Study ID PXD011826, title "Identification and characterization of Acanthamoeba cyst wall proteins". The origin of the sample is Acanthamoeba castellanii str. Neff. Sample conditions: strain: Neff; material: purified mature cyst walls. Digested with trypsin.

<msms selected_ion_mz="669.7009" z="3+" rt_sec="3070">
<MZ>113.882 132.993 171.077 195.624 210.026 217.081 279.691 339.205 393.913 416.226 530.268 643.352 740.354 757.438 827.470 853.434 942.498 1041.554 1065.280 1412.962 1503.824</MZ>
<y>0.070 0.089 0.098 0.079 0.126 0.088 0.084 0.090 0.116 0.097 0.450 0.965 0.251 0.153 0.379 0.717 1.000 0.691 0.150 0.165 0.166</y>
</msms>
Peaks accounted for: 217.081 = b2; 416.226 = y4; 530.268 = y5; 643.352 = y6; 740.354 = b7; 827.470 = y8; 853.434 = b8; 942.498 = y9; 1041.554 = y10
Sequence: TDANPLQILVDAIINSGPR (confident, 99%)
Modified residues: none | Chemical formula: C87H147N25O29 | Calculated mass: 2006.0797 Da | Precursor mass error: +0.6 ppm | Matched intensity: 77% | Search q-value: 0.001 | Source protein: Small ribosomal subunit protein uS7 (ACA1_149890, L8HC77) | Peptide ends: one end was not made by the enzyme | Order not shown by the fragments: T1-D2, A3-Q7, A12-I13, S16-R19